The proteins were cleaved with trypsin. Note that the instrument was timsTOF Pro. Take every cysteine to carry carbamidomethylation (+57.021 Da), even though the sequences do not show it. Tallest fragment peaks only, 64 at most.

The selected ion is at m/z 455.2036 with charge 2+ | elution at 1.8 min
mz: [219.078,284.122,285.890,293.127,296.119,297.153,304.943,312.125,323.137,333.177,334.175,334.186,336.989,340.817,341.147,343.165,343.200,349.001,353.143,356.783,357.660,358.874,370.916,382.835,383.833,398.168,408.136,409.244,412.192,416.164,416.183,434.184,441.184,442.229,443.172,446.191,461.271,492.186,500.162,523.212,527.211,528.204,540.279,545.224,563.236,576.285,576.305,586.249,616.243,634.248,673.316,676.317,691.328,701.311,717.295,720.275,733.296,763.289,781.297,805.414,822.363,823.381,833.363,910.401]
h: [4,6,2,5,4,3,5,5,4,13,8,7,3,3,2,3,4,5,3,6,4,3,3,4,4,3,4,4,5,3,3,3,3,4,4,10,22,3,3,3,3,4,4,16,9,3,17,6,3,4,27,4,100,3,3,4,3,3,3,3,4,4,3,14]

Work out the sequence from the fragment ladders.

The precursor is at m/z 455.2036, its charge is 2+, and its neutral mass is 908.393 Da.

Series: y; read from: C-terminus; start: water plus a proton (19.018):
y(n) 333.177: +314.159 = maybe K + W; order not shown
y(n) 461.271: +128.094 = K
y(n) 576.305: +115.034 = D
y(n) 691.328: +115.023 = D
y(n) 822.363: +131.035 = M
The last y ion falls 87.04 short of MH+, which corresponds to S

The b series goes from the N-terminus, and its starting value is a proton (1.007):
b2 219.078: +218.071 = maybe A + M(+15.99), or M + S; order not shown
b(n) 634.248: +415.170 = a gap (residues unknown)
b(n) 763.289: +129.041 = E
Remaining mass between the last b ion and MH+ - H2O: 128.10 = K

b 634.248 plus y 333.177 differs from the neutral mass plus two protons by 57.02 = G

The peptide comes out as SMDDKGEK, calculated mass 908.391 Da.

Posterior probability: 0.99
Peak labels: 219.078 b2, 333.177 y3, 446.191 p-H2O^2+, 461.271 y4, 576.305 y5, 616.243 b6-H2O, 634.248 b6, 673.316 y6-H2O, 691.328 y6, 763.289 b7, 822.363 y7